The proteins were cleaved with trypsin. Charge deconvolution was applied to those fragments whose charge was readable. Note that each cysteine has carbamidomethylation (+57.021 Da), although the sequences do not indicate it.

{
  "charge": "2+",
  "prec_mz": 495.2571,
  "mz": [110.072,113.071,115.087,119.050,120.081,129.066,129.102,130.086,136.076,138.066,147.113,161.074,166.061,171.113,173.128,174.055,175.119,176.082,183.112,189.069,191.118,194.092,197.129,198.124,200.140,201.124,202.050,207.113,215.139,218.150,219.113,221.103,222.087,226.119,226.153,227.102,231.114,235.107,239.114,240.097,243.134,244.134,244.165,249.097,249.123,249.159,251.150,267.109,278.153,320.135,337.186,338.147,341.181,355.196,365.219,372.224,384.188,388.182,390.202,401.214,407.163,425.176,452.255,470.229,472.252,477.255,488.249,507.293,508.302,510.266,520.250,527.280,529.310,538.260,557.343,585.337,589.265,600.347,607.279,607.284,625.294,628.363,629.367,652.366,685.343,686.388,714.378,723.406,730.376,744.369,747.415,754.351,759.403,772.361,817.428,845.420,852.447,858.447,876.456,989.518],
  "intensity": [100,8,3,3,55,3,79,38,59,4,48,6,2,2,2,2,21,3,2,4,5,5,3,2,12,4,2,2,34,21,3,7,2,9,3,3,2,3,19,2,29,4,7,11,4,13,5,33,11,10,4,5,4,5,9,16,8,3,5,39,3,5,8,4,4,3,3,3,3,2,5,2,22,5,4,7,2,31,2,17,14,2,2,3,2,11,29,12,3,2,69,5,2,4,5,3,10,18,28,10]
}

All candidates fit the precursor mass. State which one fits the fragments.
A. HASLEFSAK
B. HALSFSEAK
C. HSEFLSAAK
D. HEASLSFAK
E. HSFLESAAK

D (HEASLSFAK).

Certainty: near certain
Marked peaks:
110.072  imm(H)
129.102  y1-H2O
120.081  imm(F)
147.113  y1
130.086  y1-NH3
267.109  b2
218.150  y2
239.114  a2
607.284  b6-H2O
625.294  b6
200.140  y2-H2O
723.406  y7
249.097  b2-H2O
320.135  b3-H2O
852.447  y8
365.219  y3
452.255  y4
338.147  b3
520.250  b5-H2O
538.260  b5
754.351  b7-H2O
425.176  b4
772.361  b7
201.124  y2-NH3
652.366  y6
407.163  b4-H2O
744.369  a7
510.266  a5